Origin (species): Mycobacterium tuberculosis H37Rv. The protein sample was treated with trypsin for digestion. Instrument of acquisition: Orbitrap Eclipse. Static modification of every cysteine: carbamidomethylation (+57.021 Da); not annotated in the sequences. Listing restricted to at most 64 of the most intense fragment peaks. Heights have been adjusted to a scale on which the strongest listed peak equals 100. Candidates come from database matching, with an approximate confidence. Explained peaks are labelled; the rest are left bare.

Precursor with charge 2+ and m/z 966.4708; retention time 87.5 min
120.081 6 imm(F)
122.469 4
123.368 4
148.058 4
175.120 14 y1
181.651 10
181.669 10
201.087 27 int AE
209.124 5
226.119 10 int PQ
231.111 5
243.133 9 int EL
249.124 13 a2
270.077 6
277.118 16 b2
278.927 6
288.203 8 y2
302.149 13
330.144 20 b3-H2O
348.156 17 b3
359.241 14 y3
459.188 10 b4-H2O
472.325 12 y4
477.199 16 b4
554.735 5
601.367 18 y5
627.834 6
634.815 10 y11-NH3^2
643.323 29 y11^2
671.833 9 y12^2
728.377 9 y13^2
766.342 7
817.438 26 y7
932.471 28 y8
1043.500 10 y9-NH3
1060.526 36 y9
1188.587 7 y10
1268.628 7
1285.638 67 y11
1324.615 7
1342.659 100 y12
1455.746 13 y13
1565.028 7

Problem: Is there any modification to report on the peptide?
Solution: No, nothing to report.

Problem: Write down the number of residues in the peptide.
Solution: The peptide is 17 residues long.

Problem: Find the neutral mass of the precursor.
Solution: 1930.927 Da = 2 × (m/z − 1.00728).

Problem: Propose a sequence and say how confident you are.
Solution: {"EFAELGPQQDTDELAIR": "near certain"}

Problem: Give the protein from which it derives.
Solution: Probable conserved membrane protein (Rv3482c, I6YG92), residues 165 to 181.

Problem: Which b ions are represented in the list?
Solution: b2, b3 and b4.